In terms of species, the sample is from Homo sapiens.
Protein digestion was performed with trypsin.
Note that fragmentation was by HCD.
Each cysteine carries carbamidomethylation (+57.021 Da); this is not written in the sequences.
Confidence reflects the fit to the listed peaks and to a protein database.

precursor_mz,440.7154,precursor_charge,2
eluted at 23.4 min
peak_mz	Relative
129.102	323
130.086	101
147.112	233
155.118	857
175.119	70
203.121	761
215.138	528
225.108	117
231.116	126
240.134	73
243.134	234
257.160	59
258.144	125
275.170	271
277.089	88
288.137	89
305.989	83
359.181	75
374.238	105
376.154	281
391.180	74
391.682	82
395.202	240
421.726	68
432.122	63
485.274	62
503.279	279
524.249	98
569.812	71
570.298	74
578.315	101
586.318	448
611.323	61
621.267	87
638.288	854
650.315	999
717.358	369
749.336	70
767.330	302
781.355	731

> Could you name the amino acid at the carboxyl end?
Lysine (K).

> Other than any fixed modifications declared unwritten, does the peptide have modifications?
Yes, report oxidation on M3.

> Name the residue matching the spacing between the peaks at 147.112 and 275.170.
The distance between the peaks is 128.058, which fits the residue mass of glutamine (Q), 128.059.

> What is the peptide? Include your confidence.
VMM(+15.99)EVQK
Conf.: 99%
Competing matches: -

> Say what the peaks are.
y1 (147.11) | y2 (275.17) | y3 (374.24) | y4 (503.28) | y5 (650.32) | y6 (781.36) | y6++ (391.18) | b2 (231.12) | y1-H2O (129.10) | y1-NH3 (130.09) | y2-H2O (257.16) | y2-NH3 (258.14) | y4-H2O (485.27) | y5-CH4SO (586.32) | y6-CH4SO (717.36) | y6-CH4SO++ (359.18) | a2 (203.12) | int M(+15.99)EV (376.15)

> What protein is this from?
Mediator of RNA polymerase II transcription subunit 7 (MED7, O43513), residues 137 to 143.

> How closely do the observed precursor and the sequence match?
We calculate m/z 440.7170, so the error is -3.6 ppm.